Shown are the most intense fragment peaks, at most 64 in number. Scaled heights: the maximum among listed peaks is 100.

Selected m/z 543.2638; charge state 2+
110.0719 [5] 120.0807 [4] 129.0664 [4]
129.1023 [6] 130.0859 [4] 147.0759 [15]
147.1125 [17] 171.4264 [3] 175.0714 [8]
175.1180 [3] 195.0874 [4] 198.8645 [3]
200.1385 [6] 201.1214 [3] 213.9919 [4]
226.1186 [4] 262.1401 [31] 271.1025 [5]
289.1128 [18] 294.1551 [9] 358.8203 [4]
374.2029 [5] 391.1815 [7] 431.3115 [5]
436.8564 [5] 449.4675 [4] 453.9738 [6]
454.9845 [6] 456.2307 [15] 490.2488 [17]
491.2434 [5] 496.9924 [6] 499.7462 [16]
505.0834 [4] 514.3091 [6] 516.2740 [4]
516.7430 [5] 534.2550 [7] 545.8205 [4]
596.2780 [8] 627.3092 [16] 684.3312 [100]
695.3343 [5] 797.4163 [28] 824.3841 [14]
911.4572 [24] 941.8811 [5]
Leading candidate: SSNIGHVEDK
Estimated confidence: very strong, 99%
Theoretical neutral mass: 1084.5149 Da | Bonds covered: 9 of 9 | Source protein: Lymphocyte transmembrane adapter 1 (LAX1, Q8IWV1) | Position in protein: 315-324 | Species: Homo sapiens | Precursor neutral mass: 1084.513 Da
What each peak is:
y_1+	147.11
y_2+	262.14
y_3+	391.18
y_4+	490.25
y_5+	627.31
y_6+	684.33
y_7+	797.42
y_8+	911.46
y_8++	456.23
y_9++	499.75
b_2+	175.07
b_3+	289.11
b_6+	596.28
b_8+	824.38
y_1-H2O+	129.10
y_1-NH3+	130.09
b_3-H2O+	271.10
a_2+	147.08
prec-H2O++	534.26
internal GH	195.09
internal GHV	294.16
imm H	110.07

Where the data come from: Biological source: Homo sapiens. The data were collected using HCD fragmentation.